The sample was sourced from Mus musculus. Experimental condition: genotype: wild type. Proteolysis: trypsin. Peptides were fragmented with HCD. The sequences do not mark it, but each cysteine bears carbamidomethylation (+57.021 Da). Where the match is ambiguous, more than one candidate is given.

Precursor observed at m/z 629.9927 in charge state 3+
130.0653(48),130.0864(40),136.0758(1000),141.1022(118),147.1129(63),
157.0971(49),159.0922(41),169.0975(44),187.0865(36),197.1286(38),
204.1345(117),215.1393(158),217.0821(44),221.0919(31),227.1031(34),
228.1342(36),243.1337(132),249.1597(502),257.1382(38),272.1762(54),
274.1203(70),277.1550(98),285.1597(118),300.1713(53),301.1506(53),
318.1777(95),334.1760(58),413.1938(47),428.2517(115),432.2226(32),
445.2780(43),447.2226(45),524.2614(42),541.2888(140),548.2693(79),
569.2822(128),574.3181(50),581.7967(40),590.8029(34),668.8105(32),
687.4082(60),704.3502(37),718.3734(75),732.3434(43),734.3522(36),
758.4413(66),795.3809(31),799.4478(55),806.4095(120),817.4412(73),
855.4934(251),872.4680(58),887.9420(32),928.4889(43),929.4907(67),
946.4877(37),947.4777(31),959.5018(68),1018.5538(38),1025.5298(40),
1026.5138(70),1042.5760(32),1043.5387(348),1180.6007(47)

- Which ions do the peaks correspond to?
  130.0864 y1-NH3, 136.0758 imm(Y), 147.1129 y1, 157.0971 internal GV, 197.1286 internal LT-H2O, 204.1345 y2, 215.1393 internal LT, 221.0919 internal YG, 227.1031 internal PE, 228.1342 internal VQ, 249.1597 a2, 277.1550 b2, 301.1506 y3-NH3, 318.1777 y3, 334.1760 b3, 413.1938 internal QFH, 432.2226 internal GVQF, 447.2226 y4, 548.2693 y5, 581.7967 y11-H2O^2, 590.8029 y11^2, 718.3734 y7, 806.4095 y15^2, 817.4412 y8, 887.9420 y16^2, 946.4877 y9, 1025.5298 y10-H2O, 1026.5138 y10-NH3, 1043.5387 y10, 1180.6007 y11

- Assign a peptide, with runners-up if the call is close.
  LYGVQFHPEVGLTENGK
Match probability: 0.99
Probable co-eluting peptide: ELYPALEGQLK, 2+, precursor 630.85. Ions: 243.1337 b2, 445.2780 y4, 574.3181 y5, 687.4082 y6, 758.4413 y7, 855.4934 y8, 1018.5538 y9